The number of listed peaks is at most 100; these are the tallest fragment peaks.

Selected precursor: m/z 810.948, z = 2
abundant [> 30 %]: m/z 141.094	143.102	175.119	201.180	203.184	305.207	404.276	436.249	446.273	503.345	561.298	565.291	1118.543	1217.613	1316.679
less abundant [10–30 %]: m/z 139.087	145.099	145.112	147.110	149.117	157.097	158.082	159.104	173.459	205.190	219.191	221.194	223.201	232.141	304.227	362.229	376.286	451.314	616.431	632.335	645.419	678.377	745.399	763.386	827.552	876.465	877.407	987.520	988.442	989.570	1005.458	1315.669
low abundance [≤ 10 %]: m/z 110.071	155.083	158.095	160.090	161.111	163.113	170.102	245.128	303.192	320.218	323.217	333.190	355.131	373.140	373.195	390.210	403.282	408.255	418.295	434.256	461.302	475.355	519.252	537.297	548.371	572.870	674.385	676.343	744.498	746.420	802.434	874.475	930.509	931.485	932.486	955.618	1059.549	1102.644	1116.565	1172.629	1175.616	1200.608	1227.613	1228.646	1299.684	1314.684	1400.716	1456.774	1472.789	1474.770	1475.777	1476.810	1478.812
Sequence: (+304.21)-VVIQSNDDIASR
Chance of being right: 99%
Elemental formula: C61[13C]7H117N20[15N]O24
Explained intensity: 32%
Cleavages seen: 8 of 11
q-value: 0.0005
Peak identities: 158.10 y1-NH3; 175.12 y1; 245.13 y2-NH3; 333.19 y3; 376.29 a1; 404.28 b1; 446.27 y4; 475.36 a2; 503.35 b2; 561.30 y5; 616.43 b3; 744.50 b4; 802.43 precursor-NH3(2+); 877.41 y8; 988.44 y9-NH3; 1005.46 y9; 1118.54 y10; 1175.62 b8; 1200.61 y11-NH3; 1217.61 y11

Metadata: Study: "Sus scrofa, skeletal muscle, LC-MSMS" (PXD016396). The sample was taken from Sus scrofa domesticus. The sample: run type: fraction series; strain: Duroc x Landrace x Large White crossbred; material: longissimus dorsi skeletal muscle; multiplexed diets: control (1.31% lysine), lysine deficiency (0.83% lysine), lysine rescue, pooled reference; fraction: 10. The sample was digested using trypsin. Instrument: Orbitrap Fusion, HCD.